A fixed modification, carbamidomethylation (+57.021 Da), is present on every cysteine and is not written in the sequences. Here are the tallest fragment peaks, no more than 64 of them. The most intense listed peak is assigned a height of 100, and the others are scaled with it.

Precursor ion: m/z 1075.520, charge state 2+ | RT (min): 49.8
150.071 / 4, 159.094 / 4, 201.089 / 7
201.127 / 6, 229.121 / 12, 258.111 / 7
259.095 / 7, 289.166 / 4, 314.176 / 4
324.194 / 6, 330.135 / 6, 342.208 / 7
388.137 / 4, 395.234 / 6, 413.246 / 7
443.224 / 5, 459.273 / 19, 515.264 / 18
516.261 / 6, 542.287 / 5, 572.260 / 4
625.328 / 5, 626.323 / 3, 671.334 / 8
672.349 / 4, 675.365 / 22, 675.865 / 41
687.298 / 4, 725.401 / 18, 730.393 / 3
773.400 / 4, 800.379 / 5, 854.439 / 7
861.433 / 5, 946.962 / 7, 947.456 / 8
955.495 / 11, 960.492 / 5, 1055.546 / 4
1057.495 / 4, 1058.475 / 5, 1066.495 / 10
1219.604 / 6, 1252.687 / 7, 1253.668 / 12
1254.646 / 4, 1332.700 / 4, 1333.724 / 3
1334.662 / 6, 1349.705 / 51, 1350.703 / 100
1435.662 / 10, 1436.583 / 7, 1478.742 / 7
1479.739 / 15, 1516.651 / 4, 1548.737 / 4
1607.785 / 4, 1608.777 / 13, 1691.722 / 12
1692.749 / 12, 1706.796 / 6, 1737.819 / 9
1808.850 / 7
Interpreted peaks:
- 730.393: y6
- 861.433: y7
- 960.492: y8
- 1219.604: y10
- 1435.662: y12
- 1548.737: y13
- 1706.796: y15
- 946.962: y16++
- 258.111: b2
- 1691.722: b14
- 1066.495: prec-H2O++
- 159.094: imm(W)
- 947.456: y16++ isotope
Ranked matches:
#1 EQWGTLTDCVVMRDPNTK (0.75)
#2 another sequence or form (0.25)
Neutral mass: 2149.025 Da

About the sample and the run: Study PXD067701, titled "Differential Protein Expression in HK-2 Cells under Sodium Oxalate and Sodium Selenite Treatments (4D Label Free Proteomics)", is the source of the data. Sample organism: Homo sapiens. Experimental condition: strain: HK-2; material: cells. enzyme=trypsin. The spectra come from Q Exactive, and fragmentation was by HCD.